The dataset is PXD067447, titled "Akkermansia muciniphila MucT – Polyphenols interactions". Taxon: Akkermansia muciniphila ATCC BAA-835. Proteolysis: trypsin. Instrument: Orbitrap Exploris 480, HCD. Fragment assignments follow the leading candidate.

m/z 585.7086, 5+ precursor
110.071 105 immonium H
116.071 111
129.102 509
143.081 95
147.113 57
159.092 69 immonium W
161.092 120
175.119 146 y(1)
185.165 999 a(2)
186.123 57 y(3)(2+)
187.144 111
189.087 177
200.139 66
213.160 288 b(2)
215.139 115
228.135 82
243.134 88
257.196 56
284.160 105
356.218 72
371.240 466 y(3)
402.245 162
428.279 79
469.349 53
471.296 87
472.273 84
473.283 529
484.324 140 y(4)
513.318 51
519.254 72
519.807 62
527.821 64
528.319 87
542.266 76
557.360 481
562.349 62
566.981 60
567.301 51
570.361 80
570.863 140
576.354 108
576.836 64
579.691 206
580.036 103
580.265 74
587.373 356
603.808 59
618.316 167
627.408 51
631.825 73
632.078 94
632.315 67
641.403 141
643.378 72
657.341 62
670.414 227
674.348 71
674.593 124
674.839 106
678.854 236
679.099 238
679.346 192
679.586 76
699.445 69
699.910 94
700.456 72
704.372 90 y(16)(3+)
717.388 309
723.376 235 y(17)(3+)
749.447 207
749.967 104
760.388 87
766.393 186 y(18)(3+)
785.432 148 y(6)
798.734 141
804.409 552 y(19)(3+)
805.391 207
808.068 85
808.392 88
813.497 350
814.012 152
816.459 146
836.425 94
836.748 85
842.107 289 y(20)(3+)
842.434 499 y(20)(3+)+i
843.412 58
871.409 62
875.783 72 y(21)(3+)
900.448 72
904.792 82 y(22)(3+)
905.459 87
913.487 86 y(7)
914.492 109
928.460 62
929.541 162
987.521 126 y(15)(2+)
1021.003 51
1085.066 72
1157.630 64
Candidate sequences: {"LVSTINEGHFEYRHSLKQDWIPVR": 0.99}
Mods: none | Formula: C133H202N38O37 | Monoisotopic mass: 2923.5093 Da | Precursor mass error: -0.9 ppm | Backbone bonds with an ion: 13 of 23 | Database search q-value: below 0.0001 | Protein: Non-specific serine/threonine protein kinase (Amuc_1769, B2UMN1) | Location: 245-268 | Neutral mass: 2923.507 Da | Order not shown by the fragments: L1-V2, F10-K17, D19-W20, P22-V23
Apparently also in the isolation window: EILVVVSEGAR/2 at m/z 586.34, with b(2) 243.134, b(3) 356.218, y(5) 519.254, y(6) 618.316, y(7) 717.388, y(8) 816.459, y(9) 929.541